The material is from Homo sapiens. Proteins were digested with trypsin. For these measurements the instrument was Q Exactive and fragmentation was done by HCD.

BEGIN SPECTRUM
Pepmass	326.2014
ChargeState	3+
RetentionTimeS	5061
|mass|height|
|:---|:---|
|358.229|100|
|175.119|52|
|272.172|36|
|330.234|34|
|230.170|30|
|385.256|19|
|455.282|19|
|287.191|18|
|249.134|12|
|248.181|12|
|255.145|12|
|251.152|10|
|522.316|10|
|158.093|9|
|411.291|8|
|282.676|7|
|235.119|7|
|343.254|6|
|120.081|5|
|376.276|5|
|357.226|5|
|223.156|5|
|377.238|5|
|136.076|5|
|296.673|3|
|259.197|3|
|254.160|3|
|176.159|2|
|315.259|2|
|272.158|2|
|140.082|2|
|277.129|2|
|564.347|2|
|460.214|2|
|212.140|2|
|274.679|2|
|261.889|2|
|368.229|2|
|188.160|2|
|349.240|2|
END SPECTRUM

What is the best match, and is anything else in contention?
(+229.16)-GAPHLPR
P(correct): 99%

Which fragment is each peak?
175.119	y1
272.172	y2
385.256	y3
522.316	y4
287.191	b1
358.229	b2
455.282	b3
296.673	b4++
158.093	y1-NH3
254.160	y2-H2O
255.145	y2-NH3
368.229	y3-NH3
259.197	a1
330.234	a2
223.156	int(HL-CO)
235.119	int(PH)
251.152	int(HL)
230.170	whole tag